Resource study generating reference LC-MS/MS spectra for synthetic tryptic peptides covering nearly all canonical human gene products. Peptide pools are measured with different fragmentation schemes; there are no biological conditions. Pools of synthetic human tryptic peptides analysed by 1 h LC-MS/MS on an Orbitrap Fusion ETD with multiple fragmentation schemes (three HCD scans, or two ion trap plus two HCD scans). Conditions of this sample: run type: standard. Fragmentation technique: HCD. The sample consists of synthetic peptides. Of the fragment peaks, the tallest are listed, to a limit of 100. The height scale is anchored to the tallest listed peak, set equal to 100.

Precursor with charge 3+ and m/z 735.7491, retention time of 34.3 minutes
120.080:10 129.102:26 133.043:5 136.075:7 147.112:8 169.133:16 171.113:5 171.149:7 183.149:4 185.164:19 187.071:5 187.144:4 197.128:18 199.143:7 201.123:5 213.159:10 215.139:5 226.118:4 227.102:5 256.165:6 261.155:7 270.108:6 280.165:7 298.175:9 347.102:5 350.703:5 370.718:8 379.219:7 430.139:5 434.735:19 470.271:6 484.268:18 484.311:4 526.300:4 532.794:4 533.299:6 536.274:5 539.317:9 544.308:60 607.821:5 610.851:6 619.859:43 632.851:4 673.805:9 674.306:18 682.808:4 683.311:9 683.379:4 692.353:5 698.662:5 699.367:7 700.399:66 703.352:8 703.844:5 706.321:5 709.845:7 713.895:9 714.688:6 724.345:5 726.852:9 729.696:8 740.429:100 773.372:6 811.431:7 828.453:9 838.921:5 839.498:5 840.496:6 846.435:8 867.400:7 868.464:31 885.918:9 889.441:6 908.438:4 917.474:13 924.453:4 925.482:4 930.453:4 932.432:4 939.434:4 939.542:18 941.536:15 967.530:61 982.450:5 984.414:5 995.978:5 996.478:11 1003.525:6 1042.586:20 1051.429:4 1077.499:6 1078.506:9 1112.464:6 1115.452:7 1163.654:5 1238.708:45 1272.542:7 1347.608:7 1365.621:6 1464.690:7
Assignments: 147.112 -> y1, 700.399 -> y6, 350.703 -> y6(2+), 828.453 -> y7, 941.536 -> y8, 1042.586 -> y9, 1238.708 -> y11, 619.859 -> y11(2+), 683.379 -> b7, 868.464 -> b9, 434.735 -> b9(2+), 967.530 -> b10, 484.268 -> b10(2+), 532.794 -> b11(2+), 1163.654 -> b12, 632.851 -> b13(2+), 129.102 -> y1-H2O, 811.431 -> y7-NH3, 610.851 -> y11-H2O(2+), 939.542 -> a10, 226.118 -> int. PAG, 280.165 -> int. PVT-H2O, 298.175 -> int. PVT, 539.317 -> int. PVTLQ
Possible peptides:
* GTSRLPAGQVPVTLQPQTQVK | fairly confident
Modifications: none | Bonds covered: 9 of 20 | Observed mass: 2204.225 Da | Order not shown by the fragments: G1-A7, G8-Q9, P16-V20